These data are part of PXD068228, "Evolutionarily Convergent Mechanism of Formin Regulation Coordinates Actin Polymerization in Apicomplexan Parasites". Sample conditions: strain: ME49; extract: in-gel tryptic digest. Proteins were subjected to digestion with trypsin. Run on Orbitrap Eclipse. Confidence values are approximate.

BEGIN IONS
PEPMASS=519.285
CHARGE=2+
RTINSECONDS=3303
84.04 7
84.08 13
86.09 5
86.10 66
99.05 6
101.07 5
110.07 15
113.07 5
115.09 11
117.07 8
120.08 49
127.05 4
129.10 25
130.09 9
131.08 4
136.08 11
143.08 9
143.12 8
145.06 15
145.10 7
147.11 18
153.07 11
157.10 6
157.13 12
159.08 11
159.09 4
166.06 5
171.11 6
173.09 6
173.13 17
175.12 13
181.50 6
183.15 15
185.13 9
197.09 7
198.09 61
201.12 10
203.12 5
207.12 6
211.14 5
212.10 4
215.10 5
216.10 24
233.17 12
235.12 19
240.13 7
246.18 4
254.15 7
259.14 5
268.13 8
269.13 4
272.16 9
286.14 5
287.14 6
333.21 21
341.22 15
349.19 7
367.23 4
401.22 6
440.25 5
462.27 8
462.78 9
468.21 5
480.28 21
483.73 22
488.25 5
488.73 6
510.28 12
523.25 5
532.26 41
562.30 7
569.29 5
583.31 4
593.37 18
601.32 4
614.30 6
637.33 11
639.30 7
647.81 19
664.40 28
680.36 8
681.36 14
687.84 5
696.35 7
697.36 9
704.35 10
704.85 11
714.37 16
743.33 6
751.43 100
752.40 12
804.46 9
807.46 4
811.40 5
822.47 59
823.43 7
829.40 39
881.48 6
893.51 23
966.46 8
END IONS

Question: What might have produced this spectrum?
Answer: GSAASALFSVK
Conf.: 0.99

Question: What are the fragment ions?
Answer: y7 751.43 | imm L/I 86.10 | b3-H2O 198.09 | y8 822.47 | imm F 120.08 | y6 664.40 | y1-H2O 129.10 | b3 216.10 | y9 893.51 | y4 480.28 | y3 333.21 | y5 593.37 | y1 147.11 | b2 145.06 | imm K-NH3 84.08 | p-H2O++ 510.28 | int(AL-CO) 157.13 | int(AA-CO) 115.09 | int(SA) 159.08 | int(SAL) 272.16 | int(AA) 143.08 | y8-H2O 804.46 | int(AL) 185.13 | y1-NH3 130.09 | y4-H2O 462.27 | a2 117.07 | int(SAL-H2O) 254.15 | b4 287.14 | a4 259.14 | int(SA-CO) 131.08 | y2 246.18 | b2-H2O 127.05 | b4-H2O 269.13

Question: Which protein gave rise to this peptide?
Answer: Transmembrane protein (TGME49_258860, A0A125YTH2), residues 114 to 124.

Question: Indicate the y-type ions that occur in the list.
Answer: y1, y2, y3, y4, y5, y6, y7, y8 and y9.